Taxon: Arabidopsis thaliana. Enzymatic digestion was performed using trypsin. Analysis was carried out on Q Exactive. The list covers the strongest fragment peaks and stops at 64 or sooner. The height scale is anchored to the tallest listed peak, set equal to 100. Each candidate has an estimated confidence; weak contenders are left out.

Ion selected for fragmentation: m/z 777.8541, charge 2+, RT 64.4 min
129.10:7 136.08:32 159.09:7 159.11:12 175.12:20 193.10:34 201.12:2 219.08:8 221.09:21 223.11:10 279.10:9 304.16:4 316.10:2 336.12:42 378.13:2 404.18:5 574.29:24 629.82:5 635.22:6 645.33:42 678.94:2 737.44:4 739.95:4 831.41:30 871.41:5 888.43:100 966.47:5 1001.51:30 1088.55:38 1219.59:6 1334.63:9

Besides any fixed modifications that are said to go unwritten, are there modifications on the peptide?
The answer is no.

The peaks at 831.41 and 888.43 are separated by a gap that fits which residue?
Observed difference: 57.02. Matching residue: glycine (G). Residue mass: 57.02.

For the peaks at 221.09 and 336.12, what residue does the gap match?
The difference is 115.03, which corresponds to aspartate (D), residue mass 115.03.

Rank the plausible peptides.
GYDMSLGWAGNVER
Reliability: 99%
Other possibilities: none found

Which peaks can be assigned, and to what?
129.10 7 unknown
136.08 32 imm Y
159.09 7 imm W
159.11 12 unknown
175.12 20 y1
193.10 34 a2
201.12 2 int. SL
219.08 8 int. MS
221.09 21 b2
223.11 10 unknown
279.10 9 int. YD
304.16 4 y2
316.10 2 unknown
336.12 42 b3
378.13 2 unknown
404.18 5 unknown
574.29 24 y5
629.82 5 unknown
635.22 6 unknown
645.33 42 y6
678.94 2 unknown
737.44 4 unknown
739.95 4 unknown
831.41 30 y7
871.41 5 y8-NH3
888.43 100 y8
966.47 5 unknown
1001.51 30 y9
1088.55 38 y10
1219.59 6 y11
1334.63 9 y12

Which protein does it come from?
Protein PLANT CADMIUM RESISTANCE 2 (PCR2, Q9LQU4), residues 119 to 132.